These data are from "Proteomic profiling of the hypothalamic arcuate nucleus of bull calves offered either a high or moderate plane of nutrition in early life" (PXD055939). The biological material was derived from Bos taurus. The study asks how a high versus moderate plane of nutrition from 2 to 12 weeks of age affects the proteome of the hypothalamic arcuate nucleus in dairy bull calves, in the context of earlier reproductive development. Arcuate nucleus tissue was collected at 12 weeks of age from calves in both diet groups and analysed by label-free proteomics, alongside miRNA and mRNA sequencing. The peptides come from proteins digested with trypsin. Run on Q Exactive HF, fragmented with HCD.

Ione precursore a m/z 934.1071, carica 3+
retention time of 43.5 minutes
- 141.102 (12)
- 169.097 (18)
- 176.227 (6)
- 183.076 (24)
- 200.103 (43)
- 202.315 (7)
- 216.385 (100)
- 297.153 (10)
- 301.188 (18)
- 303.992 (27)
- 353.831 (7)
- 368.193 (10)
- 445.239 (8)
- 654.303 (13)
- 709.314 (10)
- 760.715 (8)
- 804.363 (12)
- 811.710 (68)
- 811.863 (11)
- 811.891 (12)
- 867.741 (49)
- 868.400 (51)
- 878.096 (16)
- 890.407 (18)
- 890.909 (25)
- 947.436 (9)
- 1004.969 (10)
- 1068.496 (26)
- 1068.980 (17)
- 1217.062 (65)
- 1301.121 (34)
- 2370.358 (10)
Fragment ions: y(3) +PGK = 301.188, y(5) +GS = 445.239, y(18)^2 = 890.407, y(22)^2 = 1068.496, y(25)^2 +PAE = 1217.062, y(27)^3 +PA = 867.741, b(2) +AQ = 200.103, b(3) +P = 297.153, b(4) +A = 368.193, b(2)-NH3 = 183.076, y(18)^2 isotope = 890.909
ID: AQPAPAEGADLPAADEPEARPDGEGSPGK [high]
Precursor error: +1.7 ppm
Matched intensity: 39%
Cleavages seen: 7 of 28
From protein: BCR activator of RhoGEF and GTPase (BCR, A0A3Q1M4M7)
Protein's organism: Bos taurus